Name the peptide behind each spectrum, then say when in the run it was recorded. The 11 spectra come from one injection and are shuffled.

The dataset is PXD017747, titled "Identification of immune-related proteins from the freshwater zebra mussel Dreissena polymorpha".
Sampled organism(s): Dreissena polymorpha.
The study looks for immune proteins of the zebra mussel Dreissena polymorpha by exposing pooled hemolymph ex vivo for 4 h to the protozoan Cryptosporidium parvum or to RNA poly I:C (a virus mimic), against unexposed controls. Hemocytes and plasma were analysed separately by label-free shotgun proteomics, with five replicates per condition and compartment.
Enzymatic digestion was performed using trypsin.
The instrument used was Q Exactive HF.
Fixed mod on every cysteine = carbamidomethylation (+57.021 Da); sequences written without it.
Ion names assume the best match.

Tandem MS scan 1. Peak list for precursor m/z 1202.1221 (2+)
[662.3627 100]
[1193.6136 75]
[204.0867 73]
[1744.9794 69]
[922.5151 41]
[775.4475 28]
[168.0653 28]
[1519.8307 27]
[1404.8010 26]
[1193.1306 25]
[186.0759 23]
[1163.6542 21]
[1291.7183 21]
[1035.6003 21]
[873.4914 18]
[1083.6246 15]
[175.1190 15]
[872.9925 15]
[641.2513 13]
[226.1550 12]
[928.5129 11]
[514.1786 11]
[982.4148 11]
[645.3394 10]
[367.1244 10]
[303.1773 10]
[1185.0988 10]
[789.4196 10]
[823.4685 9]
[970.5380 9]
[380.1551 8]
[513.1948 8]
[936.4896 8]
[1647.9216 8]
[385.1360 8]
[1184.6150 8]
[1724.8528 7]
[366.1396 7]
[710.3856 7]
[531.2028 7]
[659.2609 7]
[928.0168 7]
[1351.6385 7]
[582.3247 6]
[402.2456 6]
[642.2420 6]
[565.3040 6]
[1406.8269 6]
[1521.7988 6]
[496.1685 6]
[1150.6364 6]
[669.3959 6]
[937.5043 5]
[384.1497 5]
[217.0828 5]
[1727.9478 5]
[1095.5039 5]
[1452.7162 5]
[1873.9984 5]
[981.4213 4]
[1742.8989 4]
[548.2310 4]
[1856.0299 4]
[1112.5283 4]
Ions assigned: y(1) 175.1190 | y(2) 303.1773 | y(3) 402.2456 | y(4) 565.3040 | y(5) 662.3627 | y(6) 775.4475 | y(7) 922.5151 | y(8) 1035.6003 | y(9) 1163.6542 | y(10) 1291.7183 | y(11) 1404.8010 | y(12) 1519.8307 | y(13) 1647.9216 | y(14) 1744.9794 | y(14)^2 872.9925 | b(5) 531.2028 | b(6) 659.2609 | b(10) 1112.5283 | y(5)-NH3 645.3394 | y(14)-NH3 1727.9478 | y(15)-H2O^2 928.0168 | y(15)-NH3^2 928.5129 | b(4)-H2O 384.1497 | b(4)-NH3 385.1360 | b(5)-H2O 513.1948 | b(5)-NH3 514.1786 | b(6)-H2O 641.2513 | b(6)-NH3 642.2420 | b(9)-H2O 981.4213 | b(9)-NH3 982.4148 | b(10)-NH3 1095.5039 | b(15)-NH3 1724.8528 | precursor-NH3^2 1193.6136 | internal SE 217.0828 | internal PK 226.1550 | internal PKDLQ 582.3247 | internal PKDLQQ 710.3856 | y(14)^2 isotope 873.4914
Candidate peptides:
1) QGSEEQPKDLQQIFLPYVQR (0.99)
Recorded at 74.7 min

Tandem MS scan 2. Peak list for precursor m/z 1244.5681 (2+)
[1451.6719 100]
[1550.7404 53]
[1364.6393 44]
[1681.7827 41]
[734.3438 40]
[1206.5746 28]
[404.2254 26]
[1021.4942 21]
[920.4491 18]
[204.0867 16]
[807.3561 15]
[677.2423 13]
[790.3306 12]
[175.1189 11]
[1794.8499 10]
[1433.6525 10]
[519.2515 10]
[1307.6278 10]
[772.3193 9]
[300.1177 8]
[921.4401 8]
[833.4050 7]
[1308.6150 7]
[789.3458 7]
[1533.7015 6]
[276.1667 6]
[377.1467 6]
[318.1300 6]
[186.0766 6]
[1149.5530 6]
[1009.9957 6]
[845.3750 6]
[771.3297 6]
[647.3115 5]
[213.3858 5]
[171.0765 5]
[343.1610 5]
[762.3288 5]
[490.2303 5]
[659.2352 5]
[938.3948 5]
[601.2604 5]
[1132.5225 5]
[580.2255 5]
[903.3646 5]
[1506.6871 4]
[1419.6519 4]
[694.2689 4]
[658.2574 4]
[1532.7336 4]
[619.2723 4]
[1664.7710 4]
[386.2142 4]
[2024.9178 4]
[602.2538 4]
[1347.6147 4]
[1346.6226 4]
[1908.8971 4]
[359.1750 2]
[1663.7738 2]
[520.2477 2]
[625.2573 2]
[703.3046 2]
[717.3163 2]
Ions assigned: y(1) 175.1189 | y(2) 276.1667 | y(3) 404.2254 | y(4) 519.2515 | y(5) 647.3115 | y(6) 734.3438 | y(7) 833.4050 | y(8) 920.4491 | y(9) 1021.4942 | y(10) 1149.5530 | y(11) 1206.5746 | y(12) 1307.6278 | y(13) 1364.6393 | y(14) 1451.6719 | y(15) 1550.7404 | y(16) 1681.7827 | y(17) 1794.8499 | y(18) 1908.8971 | b(3) 318.1300 | b(5) 580.2255 | b(6) 694.2689 | b(7) 807.3561 | b(8) 938.3948 | y(3)-H2O 386.2142 | y(6)-NH3 717.3163 | y(10)-NH3 1132.5225 | y(13)-H2O 1346.6226 | y(13)-NH3 1347.6147 | y(14)-H2O 1433.6525 | y(15)-H2O 1532.7336 | y(15)-NH3 1533.7015 | y(16)-H2O 1663.7738 | y(16)-NH3 1664.7710 | b(2)-H2O 171.0765 | b(3)-H2O 300.1177 | b(6)-NH3 677.2423 | b(7)-H2O 789.3458 | b(7)-NH3 790.3306 | internal DNL 343.1610 | internal NLM 359.1750 | internal FDN 377.1467 | internal FDNL 490.2303
Candidate peptides:
1) STEFDNLMVSGTGQTSVSQDQTR (0.99)
Recorded at 62.7 min

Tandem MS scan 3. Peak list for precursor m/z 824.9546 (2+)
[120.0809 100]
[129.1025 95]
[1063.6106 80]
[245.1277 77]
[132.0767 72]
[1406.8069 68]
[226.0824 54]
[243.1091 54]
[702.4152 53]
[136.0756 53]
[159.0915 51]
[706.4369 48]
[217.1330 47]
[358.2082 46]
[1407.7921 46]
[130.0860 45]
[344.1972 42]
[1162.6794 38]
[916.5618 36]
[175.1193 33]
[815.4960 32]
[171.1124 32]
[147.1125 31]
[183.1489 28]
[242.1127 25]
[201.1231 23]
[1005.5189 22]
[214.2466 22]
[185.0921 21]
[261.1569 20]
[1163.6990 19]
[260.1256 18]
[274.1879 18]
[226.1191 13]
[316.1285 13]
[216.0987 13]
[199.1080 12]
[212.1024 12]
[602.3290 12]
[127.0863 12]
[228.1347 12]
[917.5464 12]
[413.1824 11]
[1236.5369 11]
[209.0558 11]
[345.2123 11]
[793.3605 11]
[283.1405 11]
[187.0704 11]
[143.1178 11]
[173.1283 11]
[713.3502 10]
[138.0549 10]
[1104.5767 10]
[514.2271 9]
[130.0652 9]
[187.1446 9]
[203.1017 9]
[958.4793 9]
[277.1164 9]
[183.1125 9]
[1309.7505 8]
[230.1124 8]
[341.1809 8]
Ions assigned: y(1) 147.1125 | y(7) 702.4152 | y(8) 815.4960 | y(10) 1063.6106 | y(11) 1162.6794 | y(12) 1309.7505 | y(13) 1406.8069 | b(2) 243.1091 | y(1)-H2O 129.1025 | y(1)-NH3 130.0860 | b(2)-NH3 226.0824 | internal GTG 216.0987 | internal PFV 344.1972 | F immonium 120.0809
Candidate peptides:
1) NQPFVFTLGTGQVIK (0.99)
Recorded at 76.7 min

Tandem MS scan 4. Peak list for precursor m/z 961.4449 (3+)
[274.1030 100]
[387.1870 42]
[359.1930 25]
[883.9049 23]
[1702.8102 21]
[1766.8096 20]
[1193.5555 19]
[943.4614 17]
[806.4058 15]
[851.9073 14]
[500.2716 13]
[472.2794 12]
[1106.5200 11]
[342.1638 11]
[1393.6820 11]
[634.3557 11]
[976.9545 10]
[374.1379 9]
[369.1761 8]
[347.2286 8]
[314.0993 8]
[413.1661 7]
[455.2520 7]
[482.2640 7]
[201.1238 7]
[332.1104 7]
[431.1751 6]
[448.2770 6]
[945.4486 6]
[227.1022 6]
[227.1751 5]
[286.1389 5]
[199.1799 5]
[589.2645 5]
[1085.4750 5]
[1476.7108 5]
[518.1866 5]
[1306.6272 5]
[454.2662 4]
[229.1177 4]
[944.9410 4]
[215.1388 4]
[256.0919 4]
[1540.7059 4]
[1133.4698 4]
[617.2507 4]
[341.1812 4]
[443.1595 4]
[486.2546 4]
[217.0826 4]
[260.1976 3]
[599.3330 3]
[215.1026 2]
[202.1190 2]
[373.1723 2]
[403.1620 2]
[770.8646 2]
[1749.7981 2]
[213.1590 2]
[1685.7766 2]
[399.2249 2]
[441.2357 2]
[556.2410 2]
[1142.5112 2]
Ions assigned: y(2) 260.1976 | y(3) 347.2286 | y(4) 448.2770 | y(5) 634.3557 | y(7) 806.4058 | y(8) 943.4614 | y(9) 1106.5200 | y(10) 1193.5555 | y(11) 1306.6272 | y(12) 1393.6820 | y(13) 1540.7059 | y(13)^2 770.8646 | y(15) 1766.8096 | y(15)^2 883.9049 | y(16)^2 976.9545 | y(19)^2 1142.5112 | b(3) 274.1030 | b(4) 387.1870 | b(5) 500.2716 | b(6) 599.3330 | y(13)-CH4SO 1476.7108 | y(15)-CH4SO 1702.8102 | y(15)-NH3 1749.7981 | y(15)-CH4SO^2 851.9073 | y(16)-CH4SO^2 944.9410 | b(3)-H2O 256.0919 | b(4)-H2O 369.1761 | b(5)-H2O 482.2640 | a(4) 359.1930 | a(5) 472.2794 | internal LI-CO 199.1799 | internal SL 201.1238 | internal IV 213.1590 | internal VD 215.1026 | internal SE 217.0826 | internal PE 227.1022 | internal LI 227.1751 | internal DL 229.1177 | internal GDL 286.1389 | internal DSE-H2O 314.0993 | internal DSE 332.1104 | internal PEM[Oxidation] 374.1379 | internal GDLI 399.2249 | internal SEW 403.1620 | internal VDSE 431.1751 | internal DSEW 518.1866 | y(16)-CH4SO^2 isotope 945.4486
Candidate peptides:
1) TGDLIVDSEWPEM[Oxidation]SLSYHGDWTSLK (0.99)
Recorded at 77.7 min

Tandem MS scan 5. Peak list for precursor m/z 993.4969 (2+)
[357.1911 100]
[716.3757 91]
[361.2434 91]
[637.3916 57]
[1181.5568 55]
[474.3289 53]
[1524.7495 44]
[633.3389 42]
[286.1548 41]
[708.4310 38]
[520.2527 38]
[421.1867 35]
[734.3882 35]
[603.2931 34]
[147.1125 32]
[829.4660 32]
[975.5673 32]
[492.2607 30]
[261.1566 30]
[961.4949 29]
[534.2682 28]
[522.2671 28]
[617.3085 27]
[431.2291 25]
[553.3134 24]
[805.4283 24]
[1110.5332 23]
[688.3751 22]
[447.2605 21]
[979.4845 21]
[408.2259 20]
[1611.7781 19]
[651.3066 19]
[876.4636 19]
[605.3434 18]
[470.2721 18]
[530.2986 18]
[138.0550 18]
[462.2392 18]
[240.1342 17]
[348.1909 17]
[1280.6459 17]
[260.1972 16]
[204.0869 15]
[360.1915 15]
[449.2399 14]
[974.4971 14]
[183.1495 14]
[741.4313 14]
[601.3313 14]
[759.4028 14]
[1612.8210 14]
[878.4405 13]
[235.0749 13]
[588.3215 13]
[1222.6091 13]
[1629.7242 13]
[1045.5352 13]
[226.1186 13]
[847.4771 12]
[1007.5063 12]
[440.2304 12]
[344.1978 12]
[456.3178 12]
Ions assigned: y(1) 147.1125 | y(2) 261.1566 | y(3) 408.2259 | y(4) 522.2671 | y(5) 651.3066 | y(7) 878.4405 | y(8) 979.4845 | y(9) 1110.5332 | y(10) 1181.5568 | y(11) 1280.6459 | y(13) 1524.7495 | y(14) 1611.7781 | b(4) 462.2392 | b(7) 805.4283 | b(8) 876.4636 | b(9) 1007.5063 | b(11) 1222.6091 | b(3)-H2O 357.1911 | b(7)-CH4SO 741.4313 | b(11)-NH3^2 603.2931 | precursor-CH4SO^2 961.4949 | internal PFV 344.1978 | internal SPFV 431.2291
Candidate peptides:
1) KVM[Oxidation]SPFVAMTNIENFNK (0.99)
Recorded at 66.6 min

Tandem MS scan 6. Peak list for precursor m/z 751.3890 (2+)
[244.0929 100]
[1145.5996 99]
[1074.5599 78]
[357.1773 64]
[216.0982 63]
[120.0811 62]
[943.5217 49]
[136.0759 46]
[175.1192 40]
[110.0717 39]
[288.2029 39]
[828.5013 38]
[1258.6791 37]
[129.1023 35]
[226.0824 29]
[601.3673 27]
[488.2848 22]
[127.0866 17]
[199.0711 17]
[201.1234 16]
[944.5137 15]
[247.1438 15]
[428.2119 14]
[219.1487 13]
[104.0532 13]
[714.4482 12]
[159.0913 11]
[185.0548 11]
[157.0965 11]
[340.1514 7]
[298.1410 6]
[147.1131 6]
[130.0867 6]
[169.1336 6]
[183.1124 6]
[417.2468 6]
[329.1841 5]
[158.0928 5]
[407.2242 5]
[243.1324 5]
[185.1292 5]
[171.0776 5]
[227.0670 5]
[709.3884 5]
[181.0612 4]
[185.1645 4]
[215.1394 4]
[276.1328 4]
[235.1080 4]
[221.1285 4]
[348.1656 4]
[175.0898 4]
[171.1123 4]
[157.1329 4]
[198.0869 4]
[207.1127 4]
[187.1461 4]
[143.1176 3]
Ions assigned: y(1) 175.1192 | y(2) 288.2029 | y(3) 417.2468 | y(4) 488.2848 | y(5) 601.3673 | y(6) 714.4482 | y(7) 828.5013 | y(8) 943.5217 | y(11) 1258.6791 | b(2) 244.0929 | y(1)-NH3 158.0928 | b(2)-H2O 226.0824 | b(2)-NH3 227.0670 | a(2) 216.0982 | internal AI-CO 157.1329 | internal AI 185.1292 | internal EI-CO 215.1394 | internal EI 243.1324 | M immonium 104.0532
Candidate peptides:
1) NEMAIDNLLAEIR (0.99)
Recorded at 79.7 min

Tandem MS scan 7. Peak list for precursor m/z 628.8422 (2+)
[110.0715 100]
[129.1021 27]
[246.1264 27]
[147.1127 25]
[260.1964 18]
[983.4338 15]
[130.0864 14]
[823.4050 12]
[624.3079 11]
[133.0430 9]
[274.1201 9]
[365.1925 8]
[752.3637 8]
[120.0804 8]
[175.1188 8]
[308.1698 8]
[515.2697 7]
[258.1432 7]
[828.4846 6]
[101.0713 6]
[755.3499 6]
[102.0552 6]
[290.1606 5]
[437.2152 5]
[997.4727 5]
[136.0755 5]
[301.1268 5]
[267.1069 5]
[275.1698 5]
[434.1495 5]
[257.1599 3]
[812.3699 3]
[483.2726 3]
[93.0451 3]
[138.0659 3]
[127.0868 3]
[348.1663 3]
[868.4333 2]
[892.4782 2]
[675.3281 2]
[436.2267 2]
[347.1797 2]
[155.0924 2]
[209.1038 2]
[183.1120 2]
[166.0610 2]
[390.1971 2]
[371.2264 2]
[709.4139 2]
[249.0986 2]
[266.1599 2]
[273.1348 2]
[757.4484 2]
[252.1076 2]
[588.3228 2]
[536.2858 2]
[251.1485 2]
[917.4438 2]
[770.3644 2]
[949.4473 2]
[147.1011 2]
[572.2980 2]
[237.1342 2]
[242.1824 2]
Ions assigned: y(1) 147.1127 | y(2) 260.1964 | y(8) 892.4782 | y(9)^2 515.2697 | y(10)^2 572.2980 | b(3) 365.1925 | b(4) 436.2267 | b(7) 755.3499 | b(8) 868.4333 | b(9) 997.4727 | y(1)-H2O 129.1021 | y(1)-NH3 130.0864 | y(3)-H2O 371.2264 | y(7)-CH4SO 757.4484 | y(8)-CH4SO 828.4846 | y(9)-CH4SO^2 483.2726 | b(3)-H2O 347.1797 | b(3)-NH3 348.1663 | internal HA 209.1038 | internal NH 252.1076 | E immonium 102.0552 | H immonium 110.0715
Candidate peptides:
1) LNHAM[Oxidation]TALEIK (0.90)
Looks chimeric with: GIHEVMTVDQK, charge 2, m/z 628.82; its peaks: y(2) 275.1698 | b(3) 308.1698 | y(3) 390.1971 | b(4) 437.2152 | b(5) 536.2858
Recorded at 30.1 min

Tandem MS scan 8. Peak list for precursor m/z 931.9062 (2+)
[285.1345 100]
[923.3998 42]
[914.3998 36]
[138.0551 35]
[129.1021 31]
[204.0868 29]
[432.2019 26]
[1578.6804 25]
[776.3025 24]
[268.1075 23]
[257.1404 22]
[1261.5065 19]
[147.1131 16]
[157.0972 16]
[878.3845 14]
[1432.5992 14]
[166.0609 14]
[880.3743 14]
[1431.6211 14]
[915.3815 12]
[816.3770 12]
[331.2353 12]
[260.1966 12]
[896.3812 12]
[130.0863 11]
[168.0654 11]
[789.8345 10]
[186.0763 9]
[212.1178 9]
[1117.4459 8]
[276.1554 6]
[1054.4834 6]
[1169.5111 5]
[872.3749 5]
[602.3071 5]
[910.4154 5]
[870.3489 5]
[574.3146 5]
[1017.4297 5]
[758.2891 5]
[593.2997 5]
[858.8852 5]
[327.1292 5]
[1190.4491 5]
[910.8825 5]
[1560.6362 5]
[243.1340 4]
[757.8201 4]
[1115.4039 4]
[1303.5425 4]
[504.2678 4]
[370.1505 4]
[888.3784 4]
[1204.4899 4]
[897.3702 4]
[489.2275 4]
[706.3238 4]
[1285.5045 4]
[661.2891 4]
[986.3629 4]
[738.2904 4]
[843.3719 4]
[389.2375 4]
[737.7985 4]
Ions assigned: y(1) 147.1131 | y(2) 276.1554 | y(3) 389.2375 | y(4) 504.2678 | y(6) 706.3238 | y(7) 843.3719 | y(10) 1117.4459 | y(11) 1204.4899 | y(12) 1261.5065 | y(14) 1431.6211 | y(15) 1578.6804 | y(15)^2 789.8345 | b(2) 285.1345 | b(3) 432.2019 | b(4) 489.2275 | b(5) 602.3071 | b(14)^2 737.7985 | y(1)-H2O 129.1021 | y(1)-NH3 130.0863 | a(2) 257.1404 | a(5) 574.3146 | precursor-NH3^2 923.3998 | internal IE 243.1340
Candidate peptides:
1) FHFGLGSGGCHSDDIEK (0.99)
Recorded at 42.1 min

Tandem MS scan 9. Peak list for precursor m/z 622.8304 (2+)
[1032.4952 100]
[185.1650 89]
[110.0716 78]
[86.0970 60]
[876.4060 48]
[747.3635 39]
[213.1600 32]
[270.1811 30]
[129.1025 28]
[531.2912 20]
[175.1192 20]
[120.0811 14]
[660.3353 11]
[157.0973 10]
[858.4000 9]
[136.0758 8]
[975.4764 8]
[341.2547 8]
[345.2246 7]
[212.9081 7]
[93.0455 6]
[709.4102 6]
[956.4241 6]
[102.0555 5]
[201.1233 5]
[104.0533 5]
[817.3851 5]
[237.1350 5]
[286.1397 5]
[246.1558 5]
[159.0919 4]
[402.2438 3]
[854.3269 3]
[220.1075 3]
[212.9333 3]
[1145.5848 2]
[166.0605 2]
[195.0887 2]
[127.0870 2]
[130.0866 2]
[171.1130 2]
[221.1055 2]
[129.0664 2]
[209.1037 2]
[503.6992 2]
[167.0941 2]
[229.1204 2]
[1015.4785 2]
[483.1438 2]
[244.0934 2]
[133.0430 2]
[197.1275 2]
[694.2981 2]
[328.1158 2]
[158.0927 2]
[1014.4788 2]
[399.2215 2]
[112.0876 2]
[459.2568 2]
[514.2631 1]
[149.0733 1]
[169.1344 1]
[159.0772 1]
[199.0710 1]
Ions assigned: y(1) 175.1192 | y(2) 246.1558 | y(3) 345.2246 | y(5) 531.2912 | y(6) 660.3353 | y(7) 747.3635 | y(8) 876.4060 | y(9) 975.4764 | y(10) 1032.4952 | y(11) 1145.5848 | b(2) 213.1600 | b(3) 270.1811 | y(1)-NH3 158.0927 | y(5)-NH3 514.2631 | y(8)-H2O 858.4000 | y(10)-H2O 1014.4788 | y(10)-NH3 1015.4785 | a(2) 185.1650 | internal GV-CO 129.1025 | internal GV 157.0973 | internal IG 171.1130 | internal VE-CO 201.1233 | internal VE 229.1204 | internal GVE 286.1397 | internal IGVE 399.2215 | L/I immonium 86.0970 | E immonium 102.0555 | R-NH3 immonium 112.0876
Candidate peptides:
1) VIGVESEGEVAR (0.99)
Recorded at 37.6 min

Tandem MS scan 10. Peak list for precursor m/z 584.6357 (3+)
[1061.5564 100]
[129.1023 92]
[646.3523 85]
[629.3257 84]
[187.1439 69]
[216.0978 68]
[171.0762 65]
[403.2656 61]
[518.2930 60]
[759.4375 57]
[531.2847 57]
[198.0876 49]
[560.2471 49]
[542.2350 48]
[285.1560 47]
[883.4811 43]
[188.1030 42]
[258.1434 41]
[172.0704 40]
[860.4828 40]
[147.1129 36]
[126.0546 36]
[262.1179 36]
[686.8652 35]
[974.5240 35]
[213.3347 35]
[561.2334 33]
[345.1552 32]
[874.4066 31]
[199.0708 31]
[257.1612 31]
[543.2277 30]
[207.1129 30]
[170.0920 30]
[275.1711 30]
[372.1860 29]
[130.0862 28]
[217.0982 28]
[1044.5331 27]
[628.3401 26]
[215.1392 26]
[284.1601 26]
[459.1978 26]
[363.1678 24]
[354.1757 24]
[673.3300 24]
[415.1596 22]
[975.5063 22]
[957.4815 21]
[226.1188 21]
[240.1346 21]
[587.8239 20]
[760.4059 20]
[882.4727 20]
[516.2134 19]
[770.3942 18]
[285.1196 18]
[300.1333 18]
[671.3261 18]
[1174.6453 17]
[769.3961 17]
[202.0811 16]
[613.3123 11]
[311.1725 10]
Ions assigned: y(1) 147.1129 | y(2) 275.1711 | y(3) 403.2656 | y(4) 518.2930 | y(5) 646.3523 | y(6) 759.4375 | y(7) 860.4828 | y(8) 974.5240 | y(9) 1061.5564 | y(9)^2 531.2847 | y(10) 1174.6453 | y(10)^2 587.8239 | b(2) 216.0978 | b(3) 363.1678 | y(1)-H2O 129.1023 | y(1)-NH3 130.0862 | y(2)-H2O 257.1612 | y(2)-NH3 258.1434 | y(5)-H2O 628.3401 | y(5)-NH3 629.3257 | y(9)-NH3 1044.5331 | b(2)-H2O 198.0876 | b(2)-NH3 199.0708 | b(3)-H2O 345.1552 | b(4)-H2O 459.1978 | b(5)-H2O 560.2471 | b(5)-NH3 561.2334 | b(6)-H2O 673.3300 | b(8)-H2O 874.4066 | a(2) 188.1030 | internal TL-CO 187.1439 | internal SN 202.0811 | internal TL 215.1392 | internal FN 262.1179 | internal QDK 372.1860
Candidate peptides:
1) QSFNTLSNTLQDKQK (0.99)
Recorded at 39.9 min

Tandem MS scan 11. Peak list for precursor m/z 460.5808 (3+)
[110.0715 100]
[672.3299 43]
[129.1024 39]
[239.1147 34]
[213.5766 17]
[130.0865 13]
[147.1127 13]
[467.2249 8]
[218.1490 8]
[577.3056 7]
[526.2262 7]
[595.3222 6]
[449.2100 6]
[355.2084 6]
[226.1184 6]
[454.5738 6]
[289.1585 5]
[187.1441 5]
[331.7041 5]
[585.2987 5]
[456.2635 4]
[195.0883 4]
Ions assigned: y(1) 147.1127 | y(2) 218.1490 | y(3) 355.2084 | y(5) 585.2987 | y(6) 672.3299 | b(2) 239.1147 | b(4) 467.2249 | b(5) 595.3222 | y(1)-H2O 129.1024 | y(1)-NH3 130.0865 | b(4)-H2O 449.2100 | b(5)-H2O 577.3056 | b(5)-H2O^2 289.1585 | precursor-H2O^3 454.5738 | H immonium 110.0715
Candidate peptides:
1) HTLDKISETHAK (0.99)
Recorded at 12.7 min